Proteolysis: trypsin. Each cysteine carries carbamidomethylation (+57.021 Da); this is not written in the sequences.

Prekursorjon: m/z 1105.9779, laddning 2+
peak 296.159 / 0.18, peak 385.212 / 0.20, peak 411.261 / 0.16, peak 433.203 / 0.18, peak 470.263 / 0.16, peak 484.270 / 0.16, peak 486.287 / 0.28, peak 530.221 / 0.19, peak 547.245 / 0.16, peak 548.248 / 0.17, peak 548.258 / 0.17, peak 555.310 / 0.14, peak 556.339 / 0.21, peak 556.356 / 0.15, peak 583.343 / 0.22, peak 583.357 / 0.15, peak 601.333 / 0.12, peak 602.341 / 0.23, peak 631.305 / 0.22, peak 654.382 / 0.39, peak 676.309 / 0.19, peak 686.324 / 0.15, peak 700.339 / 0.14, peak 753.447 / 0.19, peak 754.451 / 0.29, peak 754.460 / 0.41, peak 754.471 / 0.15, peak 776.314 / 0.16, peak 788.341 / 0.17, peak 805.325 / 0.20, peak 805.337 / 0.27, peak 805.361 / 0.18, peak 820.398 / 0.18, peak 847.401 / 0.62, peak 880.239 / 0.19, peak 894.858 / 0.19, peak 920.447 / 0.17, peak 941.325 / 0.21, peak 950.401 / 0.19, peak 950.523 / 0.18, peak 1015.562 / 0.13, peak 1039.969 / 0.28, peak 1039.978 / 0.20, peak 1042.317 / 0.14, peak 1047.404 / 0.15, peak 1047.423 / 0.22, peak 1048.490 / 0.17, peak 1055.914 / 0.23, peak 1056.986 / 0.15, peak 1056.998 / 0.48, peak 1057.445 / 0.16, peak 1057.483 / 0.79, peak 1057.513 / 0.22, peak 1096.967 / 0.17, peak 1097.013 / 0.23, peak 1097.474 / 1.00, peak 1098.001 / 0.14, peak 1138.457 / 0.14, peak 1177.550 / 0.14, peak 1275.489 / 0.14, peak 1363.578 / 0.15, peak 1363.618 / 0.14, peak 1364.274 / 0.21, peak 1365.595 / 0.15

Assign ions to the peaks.
- 1097.474: precursor-NH3++
- 654.382: b7
- 805.337: y6
- 583.343: b6
- 753.447: b8
- 530.221: y4-NH3
- 950.523: b10-H3PO4
- 433.203: y3
- 296.159: b3-H2O
- 920.447: b9
- 1096.967: precursor-H2O++
- 1048.490: b10
- 484.270: b5
- 547.245: y4
- 1056.986: precursor-H3PO4++
- 1177.550: b11

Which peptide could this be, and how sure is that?
ELAVAVAVS[Phospho]QENDEENEER
P(correct): 95%

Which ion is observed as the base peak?
The ion observed at m/z 1097.474 is precursor-NH3++. It represents the whole peptide after loss of ammonia.

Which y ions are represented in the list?
y3, y4 and y6.

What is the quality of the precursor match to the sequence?
Taking 1105.9761 as the calculated m/z, the error equals +1.6 ppm.